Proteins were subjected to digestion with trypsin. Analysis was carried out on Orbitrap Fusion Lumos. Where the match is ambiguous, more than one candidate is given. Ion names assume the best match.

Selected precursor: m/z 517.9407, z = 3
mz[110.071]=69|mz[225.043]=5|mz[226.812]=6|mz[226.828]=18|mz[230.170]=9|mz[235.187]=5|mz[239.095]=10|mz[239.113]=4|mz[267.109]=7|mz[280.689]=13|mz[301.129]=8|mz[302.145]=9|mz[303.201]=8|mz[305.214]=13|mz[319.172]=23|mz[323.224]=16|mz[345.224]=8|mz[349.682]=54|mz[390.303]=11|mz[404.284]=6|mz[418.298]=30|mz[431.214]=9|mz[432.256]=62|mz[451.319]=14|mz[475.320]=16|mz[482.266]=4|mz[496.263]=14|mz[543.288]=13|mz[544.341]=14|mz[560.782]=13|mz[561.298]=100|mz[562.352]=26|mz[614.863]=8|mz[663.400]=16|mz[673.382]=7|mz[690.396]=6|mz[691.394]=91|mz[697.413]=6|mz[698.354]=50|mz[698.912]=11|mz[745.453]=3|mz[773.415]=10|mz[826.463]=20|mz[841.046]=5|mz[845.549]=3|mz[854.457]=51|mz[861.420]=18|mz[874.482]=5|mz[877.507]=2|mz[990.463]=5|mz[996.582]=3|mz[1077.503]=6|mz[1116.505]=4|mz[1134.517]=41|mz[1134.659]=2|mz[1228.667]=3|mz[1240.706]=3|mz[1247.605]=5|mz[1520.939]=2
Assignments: y3 at 319.172 | y4 at 432.256 | y5 at 561.298 | y6 at 698.354 | y6^2 at 349.682 | y7 at 861.420 | y7^2 at 431.214 | y8 at 990.463 | y9 at 1077.503 | y10 at 1134.517 | b1 at 418.298 | b2 at 475.320 | b3 at 562.352 | b4 at 691.394 | b5 at 854.457 | b6^2 at 496.263 | b7^2 at 560.782 | y3-17 at 302.145 | y5-18 at 543.288 | y10-18 at 1116.505 | b3-18 at 544.341 | b4-18 at 673.382 | a1 at 390.303 | a4 at 663.400 | a5 at 826.463 | int. HE-28 at 239.113 | int. HE at 267.109 | int. YH at 301.129 | Imm-H at 110.071 | intact tag at 305.214
Best match: [TMTpro]-IGSEYHELSGR
P(correct): 0.99
PTMs: a TMTpro tag on the N-terminus
Chemical formula: C61[13C]7H107N17[15N]2O22
Matched intensity: 80%
Backbone bonds with an ion: 8 of 10
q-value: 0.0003
Residues the ladder does not order: S9-R11